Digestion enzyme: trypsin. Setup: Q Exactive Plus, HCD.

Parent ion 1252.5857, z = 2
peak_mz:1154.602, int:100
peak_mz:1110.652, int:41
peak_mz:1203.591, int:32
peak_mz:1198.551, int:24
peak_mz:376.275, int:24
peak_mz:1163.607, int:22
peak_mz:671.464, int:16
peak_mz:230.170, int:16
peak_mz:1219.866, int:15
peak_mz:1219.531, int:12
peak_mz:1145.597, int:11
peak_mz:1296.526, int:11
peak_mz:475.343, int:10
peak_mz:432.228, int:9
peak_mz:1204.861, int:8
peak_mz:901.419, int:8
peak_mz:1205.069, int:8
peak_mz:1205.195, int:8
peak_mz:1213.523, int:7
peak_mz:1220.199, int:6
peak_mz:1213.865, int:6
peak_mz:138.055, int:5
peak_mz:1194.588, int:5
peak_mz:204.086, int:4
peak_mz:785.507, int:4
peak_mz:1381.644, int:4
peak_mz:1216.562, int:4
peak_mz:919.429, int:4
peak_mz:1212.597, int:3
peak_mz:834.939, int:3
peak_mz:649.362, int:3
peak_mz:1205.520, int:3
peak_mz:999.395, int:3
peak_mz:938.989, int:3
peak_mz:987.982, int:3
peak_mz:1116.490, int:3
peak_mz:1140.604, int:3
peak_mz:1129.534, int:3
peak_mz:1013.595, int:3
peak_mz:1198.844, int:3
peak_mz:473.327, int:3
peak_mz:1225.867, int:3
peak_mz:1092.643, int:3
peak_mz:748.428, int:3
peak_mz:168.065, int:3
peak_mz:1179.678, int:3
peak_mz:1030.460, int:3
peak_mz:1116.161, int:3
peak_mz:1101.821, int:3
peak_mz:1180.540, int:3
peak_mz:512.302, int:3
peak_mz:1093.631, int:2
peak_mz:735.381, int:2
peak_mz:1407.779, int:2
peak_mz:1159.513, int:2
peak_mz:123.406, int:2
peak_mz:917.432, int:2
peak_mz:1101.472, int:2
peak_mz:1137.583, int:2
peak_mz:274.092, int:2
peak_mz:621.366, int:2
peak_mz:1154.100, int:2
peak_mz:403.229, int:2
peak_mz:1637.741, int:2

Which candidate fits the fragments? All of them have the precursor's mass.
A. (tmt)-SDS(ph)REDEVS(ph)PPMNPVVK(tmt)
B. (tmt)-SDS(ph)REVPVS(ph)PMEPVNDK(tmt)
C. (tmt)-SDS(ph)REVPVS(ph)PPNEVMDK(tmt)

Result: A, (tmt)-SDS(ph)REDEVS(ph)PPMNPVVK(tmt).

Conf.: very high, 98%
Marked peaks:
| m/z | ion |
|---|---|
| 230.170 | cleaved tag |
| 376.275 | y1 |
| 432.228 | b2 |
| 475.343 | y2 |
| 671.464 | y4 |
| 785.507 | y5 |
| 901.419 | b6-H3PO4 |
| 987.982 | y15-H3PO4^2 |
| 999.395 | b6 |
| 1013.595 | y7 |
| 1030.460 | b7-H3PO4 |
| 1093.631 | y8-NH3 |
| 1110.652 | y8 |
| 1129.534 | b8-H3PO4 |
| 1179.678 | y9-H3PO4 |
| 1203.591 | prec-H3PO4^2 |
| 1296.526 | b9-H3PO4 |
| 1407.779 | y11-H3PO4 |